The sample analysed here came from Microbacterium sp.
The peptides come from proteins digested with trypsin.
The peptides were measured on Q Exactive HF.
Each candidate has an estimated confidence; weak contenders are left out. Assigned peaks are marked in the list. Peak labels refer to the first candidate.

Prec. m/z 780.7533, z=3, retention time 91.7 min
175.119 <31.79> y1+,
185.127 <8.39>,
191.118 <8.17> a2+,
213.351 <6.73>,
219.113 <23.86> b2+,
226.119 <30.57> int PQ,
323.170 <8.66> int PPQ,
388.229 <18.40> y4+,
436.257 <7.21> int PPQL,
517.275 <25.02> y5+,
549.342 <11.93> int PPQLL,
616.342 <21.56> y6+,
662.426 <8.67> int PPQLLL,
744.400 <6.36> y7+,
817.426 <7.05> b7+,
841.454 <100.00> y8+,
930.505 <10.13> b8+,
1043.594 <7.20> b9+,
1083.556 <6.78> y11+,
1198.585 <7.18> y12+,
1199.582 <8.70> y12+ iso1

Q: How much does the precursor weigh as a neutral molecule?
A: Result 2339.238 Da; calc: (m/z − 1.00728) × 3.

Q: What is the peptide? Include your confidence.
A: FAYPPQLLLVDGGQPQVEAAAR
Certainty: 0.99
Other candidates: -

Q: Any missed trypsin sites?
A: Missed cleavages: none.

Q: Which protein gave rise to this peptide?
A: UvrABC system protein C (uvrC, A0A4Y4B2Y4, Microbacterium maritypicum), residues 490 to 511.